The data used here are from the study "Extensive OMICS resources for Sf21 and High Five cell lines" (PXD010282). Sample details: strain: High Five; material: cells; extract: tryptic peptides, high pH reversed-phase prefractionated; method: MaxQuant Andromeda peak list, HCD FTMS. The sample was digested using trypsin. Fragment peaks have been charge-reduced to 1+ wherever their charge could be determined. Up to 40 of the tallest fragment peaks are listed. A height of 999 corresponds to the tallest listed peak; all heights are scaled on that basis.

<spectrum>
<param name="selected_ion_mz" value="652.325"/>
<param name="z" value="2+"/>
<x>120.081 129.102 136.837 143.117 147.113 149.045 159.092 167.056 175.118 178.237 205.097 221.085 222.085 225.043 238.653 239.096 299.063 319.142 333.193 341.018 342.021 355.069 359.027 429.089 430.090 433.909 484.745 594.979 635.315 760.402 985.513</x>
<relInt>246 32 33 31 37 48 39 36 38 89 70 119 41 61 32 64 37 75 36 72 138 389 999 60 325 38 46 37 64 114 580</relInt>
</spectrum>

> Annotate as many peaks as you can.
[(985.513, "y(8)"), (120.081, "imm(F)"), (760.402, "y(6)"), (319.142, "b(3)"), (205.097, "b(2)"), (484.745, "y(8)-NH3²⁺"), (159.092, "imm(W)"), (147.113, "y(1)"), (333.193, "y(2)"), (129.102, "y(1)-H2O")]

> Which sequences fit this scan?
1) FGNPQNAELWK: 0.99

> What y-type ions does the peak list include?
y1, y2, y6 and y8.

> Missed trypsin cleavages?
Missed cleavages: none.